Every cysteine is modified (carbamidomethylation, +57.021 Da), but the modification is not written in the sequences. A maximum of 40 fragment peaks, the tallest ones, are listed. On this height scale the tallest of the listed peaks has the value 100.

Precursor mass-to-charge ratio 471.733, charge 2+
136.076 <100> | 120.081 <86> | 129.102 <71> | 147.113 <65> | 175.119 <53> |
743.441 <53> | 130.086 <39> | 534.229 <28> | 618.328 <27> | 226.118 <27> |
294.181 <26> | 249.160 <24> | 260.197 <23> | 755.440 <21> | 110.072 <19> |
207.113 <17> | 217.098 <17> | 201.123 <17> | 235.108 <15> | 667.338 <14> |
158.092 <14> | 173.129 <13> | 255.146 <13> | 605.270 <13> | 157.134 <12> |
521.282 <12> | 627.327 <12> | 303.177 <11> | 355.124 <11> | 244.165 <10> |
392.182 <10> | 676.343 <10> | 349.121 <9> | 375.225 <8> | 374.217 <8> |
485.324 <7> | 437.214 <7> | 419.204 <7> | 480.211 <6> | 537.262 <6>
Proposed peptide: KYM[+15.9949]EDLK, probability 0.95
PTMs: oxidation on M3 | Calculated mass: 941.4528 Da | Intensity explained: 33% | Bond coverage: 3 of 6 | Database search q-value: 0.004 | Protein: Glucose 1,6-bisphosphate synthase (Pgm2l1, Q8CAA7) | Species: Mus musculus | Order not fixed by the main ion series: K1-E4
Marked peaks:
m/z 129.102: y(1)-18
m/z 130.086: y(1)-17
m/z 136.076: imm. Y
m/z 147.113: y(1)
m/z 260.197: y(2)
m/z 375.225: y(3)

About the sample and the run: Sample source (organism): Mus musculus. Recorded for this sample: material: small intestine-derived extracellular vesicles; treatment: high-fat diet; extract: ultracentrifugation and sucrose cushion EV pellet. The proteins had been digested by trypsin. Instrument for these spectra: Q Exactive HF.